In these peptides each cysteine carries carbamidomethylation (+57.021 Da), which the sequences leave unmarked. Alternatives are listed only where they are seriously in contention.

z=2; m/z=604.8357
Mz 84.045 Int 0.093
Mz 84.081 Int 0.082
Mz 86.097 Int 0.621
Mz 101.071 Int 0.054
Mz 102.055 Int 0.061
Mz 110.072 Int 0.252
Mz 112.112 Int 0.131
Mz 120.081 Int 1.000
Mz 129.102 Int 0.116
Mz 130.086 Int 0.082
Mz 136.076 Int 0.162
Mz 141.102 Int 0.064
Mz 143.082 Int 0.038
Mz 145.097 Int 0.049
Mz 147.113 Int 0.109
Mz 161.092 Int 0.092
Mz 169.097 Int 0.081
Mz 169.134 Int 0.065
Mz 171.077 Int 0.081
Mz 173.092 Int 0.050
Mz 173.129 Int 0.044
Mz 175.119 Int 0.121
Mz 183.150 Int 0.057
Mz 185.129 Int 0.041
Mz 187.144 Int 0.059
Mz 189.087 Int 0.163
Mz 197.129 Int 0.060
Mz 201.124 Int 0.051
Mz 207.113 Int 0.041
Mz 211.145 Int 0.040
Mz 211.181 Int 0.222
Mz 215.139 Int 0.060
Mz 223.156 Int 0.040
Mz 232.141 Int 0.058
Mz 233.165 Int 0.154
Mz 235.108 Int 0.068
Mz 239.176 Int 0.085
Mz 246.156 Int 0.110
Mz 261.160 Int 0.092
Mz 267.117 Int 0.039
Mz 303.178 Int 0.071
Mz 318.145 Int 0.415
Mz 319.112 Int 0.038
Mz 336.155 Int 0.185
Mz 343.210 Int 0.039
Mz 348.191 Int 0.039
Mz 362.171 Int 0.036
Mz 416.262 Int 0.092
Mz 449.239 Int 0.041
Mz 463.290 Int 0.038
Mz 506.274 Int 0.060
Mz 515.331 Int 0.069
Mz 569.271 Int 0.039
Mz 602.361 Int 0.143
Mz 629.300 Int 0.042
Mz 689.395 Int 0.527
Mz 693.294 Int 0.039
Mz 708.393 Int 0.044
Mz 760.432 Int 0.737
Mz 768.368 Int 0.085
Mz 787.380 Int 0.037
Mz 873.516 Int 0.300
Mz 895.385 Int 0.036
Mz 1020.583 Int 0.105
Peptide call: TSFLASSVLAGR (prob. 99%)
Modifications: none | Chemical formula: C53H89N15O17 | Theoretical neutral mass: 1207.6561 Da | Error: +0.6 ppm | Matched intensity: 65% | Cleavages seen: 10 of 11 | From protein: Acetylornithine deacetylase/Succinyl-diaminopimelate desuccinylase or related deacylase (H16_A1465, Q0KBM1) | Location: 137-148 | Organism: Cupriavidus necator | Measured neutral mass: 1207.657 Da
Peaks accounted for: immonium L/I = 86.097, immonium F = 120.081, a2 = 161.092, b2-H2O = 171.077, y1 = 175.119, LA internal = 185.129, b2 = 189.087, SF-CO internal = 207.113, y2 = 232.141, FL-CO internal = 233.165, SF internal = 235.108, FL internal = 261.160, y3 = 303.178, b3-H2O = 318.145, b3 = 336.155, SFL internal = 348.191, y4 = 416.262, b4 = 449.239, y5 = 515.331, y6 = 602.361, y7 = 689.395, y8 = 760.432, y9 = 873.516, y10 = 1020.583

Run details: Sample organism: Cupriavidus necator H16. Recorded for this sample: strain: H16 (DSM 428); genome: GCA_000009285.2; material: whole cells; setting: chemostat steady state; medium: minimal medium, ammonium limitation (fructose carbon source); dilution rate: 0.25 per hour. Digest: trypsin. Acquired on Q Exactive HF with HCD.